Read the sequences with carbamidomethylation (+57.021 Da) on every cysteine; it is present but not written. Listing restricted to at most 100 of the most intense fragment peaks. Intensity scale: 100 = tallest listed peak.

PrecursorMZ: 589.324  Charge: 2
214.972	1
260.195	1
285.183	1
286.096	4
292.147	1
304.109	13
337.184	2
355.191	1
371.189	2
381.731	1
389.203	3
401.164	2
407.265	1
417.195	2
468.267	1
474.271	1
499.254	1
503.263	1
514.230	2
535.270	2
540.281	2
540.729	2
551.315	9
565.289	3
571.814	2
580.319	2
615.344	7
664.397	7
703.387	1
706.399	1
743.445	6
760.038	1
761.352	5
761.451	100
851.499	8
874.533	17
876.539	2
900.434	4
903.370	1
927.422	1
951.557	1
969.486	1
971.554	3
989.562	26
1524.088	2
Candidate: STDLPLGSFIK
Confidence: 99%
Other possibilities: n/a
Molecular formula: C54H88N12O17
Explained intensity: 78%
Bonds covered: 7 of 10
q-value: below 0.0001
Taxon: Periconia digitata
Residues whose order the peaks leave open: S1-T2, G7-S8, I10-K11
Assigned peaks:
260.195 → y2
304.109 → b3
389.203 → a4
407.265 → y3
417.195 → b4
551.315 → y5
580.319 → prec-H2O^2
615.344 → int. PLGSFI
664.397 → y6
743.445 → y7-H2O
761.451 → y7
874.533 → y8
900.434 → b9-H2O
971.554 → y9-H2O
989.562 → y9

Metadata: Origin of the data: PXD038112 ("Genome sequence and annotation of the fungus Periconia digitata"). The analysed material came from Periconia digitata. Sample details: strain: Y3 (CNCM I-4278); material: mycelium. Enzyme: trypsin. The instrument was timsTOF Pro.